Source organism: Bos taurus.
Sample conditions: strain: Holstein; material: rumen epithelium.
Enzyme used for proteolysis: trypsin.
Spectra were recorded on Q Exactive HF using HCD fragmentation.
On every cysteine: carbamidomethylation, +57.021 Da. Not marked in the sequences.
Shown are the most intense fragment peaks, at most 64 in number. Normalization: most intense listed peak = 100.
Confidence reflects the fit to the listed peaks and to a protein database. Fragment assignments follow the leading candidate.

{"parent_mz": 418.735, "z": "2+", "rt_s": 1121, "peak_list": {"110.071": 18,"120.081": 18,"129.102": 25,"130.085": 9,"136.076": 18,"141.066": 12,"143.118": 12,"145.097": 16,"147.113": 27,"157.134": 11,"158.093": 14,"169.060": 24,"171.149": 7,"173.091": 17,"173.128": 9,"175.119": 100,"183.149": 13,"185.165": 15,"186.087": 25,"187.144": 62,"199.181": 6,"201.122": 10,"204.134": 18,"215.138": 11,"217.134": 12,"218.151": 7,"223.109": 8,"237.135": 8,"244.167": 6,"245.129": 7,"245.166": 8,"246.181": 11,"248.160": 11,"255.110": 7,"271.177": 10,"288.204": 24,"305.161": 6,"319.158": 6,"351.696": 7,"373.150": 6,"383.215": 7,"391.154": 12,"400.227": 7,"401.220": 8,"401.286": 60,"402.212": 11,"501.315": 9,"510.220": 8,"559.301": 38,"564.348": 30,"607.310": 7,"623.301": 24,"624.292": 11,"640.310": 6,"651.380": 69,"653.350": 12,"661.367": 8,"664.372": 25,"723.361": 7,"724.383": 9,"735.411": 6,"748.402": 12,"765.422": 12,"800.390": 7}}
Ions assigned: 175.119 -> y(1), 651.380 -> y(5), 401.286 -> y(3), 564.348 -> y(4), 186.087 -> b(2), 288.204 -> y(2), 169.060 -> b(2)-NH3, 136.076 -> imm. Y, 158.093 -> a(2), 765.422 -> y(6), 748.402 -> y(6)-NH3, 271.177 -> y(2)-NH3, 255.110 -> b(3)-H2O, 383.215 -> y(6)²⁺
Proposed peptide: ANSYIIR, confident, 99%
PTMs: none
Matched intensity: 39%
Neutral mass: 835.455 Da
Residues whose order the peaks leave open: none